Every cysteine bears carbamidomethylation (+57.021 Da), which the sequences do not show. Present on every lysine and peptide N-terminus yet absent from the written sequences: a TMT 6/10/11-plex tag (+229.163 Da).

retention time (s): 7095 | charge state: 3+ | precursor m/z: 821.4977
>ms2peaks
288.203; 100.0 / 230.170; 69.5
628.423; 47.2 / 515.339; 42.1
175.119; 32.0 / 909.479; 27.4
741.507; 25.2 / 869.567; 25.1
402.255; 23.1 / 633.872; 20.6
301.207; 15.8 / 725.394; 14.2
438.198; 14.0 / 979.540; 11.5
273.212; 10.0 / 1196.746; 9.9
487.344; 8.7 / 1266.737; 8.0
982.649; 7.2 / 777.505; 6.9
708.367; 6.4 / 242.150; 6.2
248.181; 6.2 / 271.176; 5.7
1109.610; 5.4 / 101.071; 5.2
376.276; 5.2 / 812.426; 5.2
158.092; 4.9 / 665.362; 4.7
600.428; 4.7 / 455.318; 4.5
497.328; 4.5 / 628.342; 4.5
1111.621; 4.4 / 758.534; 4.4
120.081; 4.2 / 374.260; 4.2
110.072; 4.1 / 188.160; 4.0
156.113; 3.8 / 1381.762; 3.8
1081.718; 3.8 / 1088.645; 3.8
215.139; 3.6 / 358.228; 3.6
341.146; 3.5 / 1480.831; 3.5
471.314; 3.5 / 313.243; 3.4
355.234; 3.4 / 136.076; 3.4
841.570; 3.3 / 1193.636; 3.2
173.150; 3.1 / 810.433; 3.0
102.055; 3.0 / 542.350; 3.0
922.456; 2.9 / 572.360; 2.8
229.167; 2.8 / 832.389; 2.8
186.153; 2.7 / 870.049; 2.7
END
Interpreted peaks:
175.12 y1
288.20 y2
628.34 y5
725.39 y6
812.43 y7
909.48 y8
1266.74 y9
633.87 y9^2+
1381.76 y10
1480.83 y11
301.21 b1
402.26 b2
515.34 b3
628.42 b4
741.51 b5
869.57 b6
982.65 b7
1081.72 b8
1196.75 b9
777.51 b10^2+
158.09 y1-NH3
271.18 y2-NH3
708.37 y6-NH3
497.33 b3-H2O
273.21 a1
374.26 a2
487.34 a3
600.43 a4
841.57 a6
215.14 int TL
242.15 int LQ
341.15 int PQD
355.23 int ILQ
438.20 int PPQD
455.32 int KP
542.35 int KPS
572.36 int VDK
101.07 imm(Q)
230.17 cleaved tag
Top candidate: ATLILQIVDKPSPPQDIR [99%]
Mods: only the fixed ones; Formula: C106[13C]8H194N26[15N]2O31; Monoisotopic mass: 2461.4674 Da; Share of listed intensity explained: 85%; Bond coverage: 15 of 17; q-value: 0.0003; Source protein: Myosin-binding protein C, cardiac-type (Mybpc3, O70468); Location: 1052-1069; Organism: Mus musculus; Stretches of unproven order: P14-D16

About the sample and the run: Biological source: Mus musculus. The sample: material: heart; mixed conditions: sexes and strains or genotypes in one TMT set; fraction: 3. Protein digestion was performed with trypsin. The instrument was Q Exactive HF, and the fragmentation method was HCD.